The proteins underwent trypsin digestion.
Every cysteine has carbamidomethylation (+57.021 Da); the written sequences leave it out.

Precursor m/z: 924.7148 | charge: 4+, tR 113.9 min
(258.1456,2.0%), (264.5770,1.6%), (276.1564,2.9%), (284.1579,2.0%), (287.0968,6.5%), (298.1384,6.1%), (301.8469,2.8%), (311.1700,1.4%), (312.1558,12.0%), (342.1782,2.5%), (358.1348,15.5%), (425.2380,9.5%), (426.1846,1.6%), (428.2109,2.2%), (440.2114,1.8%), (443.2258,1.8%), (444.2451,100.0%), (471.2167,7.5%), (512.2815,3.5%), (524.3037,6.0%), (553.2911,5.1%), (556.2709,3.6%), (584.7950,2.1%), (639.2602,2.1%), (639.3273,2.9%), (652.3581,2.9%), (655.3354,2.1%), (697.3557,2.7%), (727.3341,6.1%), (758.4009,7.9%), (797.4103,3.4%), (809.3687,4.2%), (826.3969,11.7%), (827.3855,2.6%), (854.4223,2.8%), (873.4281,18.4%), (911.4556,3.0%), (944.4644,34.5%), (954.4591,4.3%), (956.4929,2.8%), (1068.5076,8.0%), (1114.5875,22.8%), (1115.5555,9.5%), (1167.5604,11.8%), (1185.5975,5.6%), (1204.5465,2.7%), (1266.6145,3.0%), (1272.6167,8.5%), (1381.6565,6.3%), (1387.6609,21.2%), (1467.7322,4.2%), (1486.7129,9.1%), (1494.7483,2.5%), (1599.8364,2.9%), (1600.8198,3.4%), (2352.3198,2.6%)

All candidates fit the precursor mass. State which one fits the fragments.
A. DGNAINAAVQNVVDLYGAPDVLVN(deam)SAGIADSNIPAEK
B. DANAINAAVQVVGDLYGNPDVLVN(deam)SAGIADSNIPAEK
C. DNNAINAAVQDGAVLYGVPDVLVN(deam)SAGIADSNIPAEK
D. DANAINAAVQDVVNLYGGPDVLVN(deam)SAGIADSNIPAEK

A fits best.

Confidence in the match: near certain, 98%
Peaks accounted for: y4 = 444.2451, y9 = 944.4644, y11 = 1114.5875, y14 = 1387.6609, y8 = 873.4281, b4 = 358.1348, internal PDV = 312.1558, b12 = 1167.5604, b9 = 826.3969, internal PDVL = 425.2380, y15 = 1486.7129, b11 = 1068.5076, y7 = 758.4009, b5 = 471.2167, b3 = 287.0968, b14 = 1381.6565, b8 = 727.3341, internal PAE = 298.1384, internal PDVLV = 524.3037, y12 = 1185.5975, b10 = 954.4591, b9-NH3 = 809.3687, y2 = 276.1564, internal PDVLVN(deam) = 639.3273, y16 = 1599.8364, internal VQN = 342.1782, b15 = 1494.7483, y8-H2O^2 = 428.2109, y12-NH3^2 = 584.7950, y2-H2O = 258.1456, a5 = 443.2258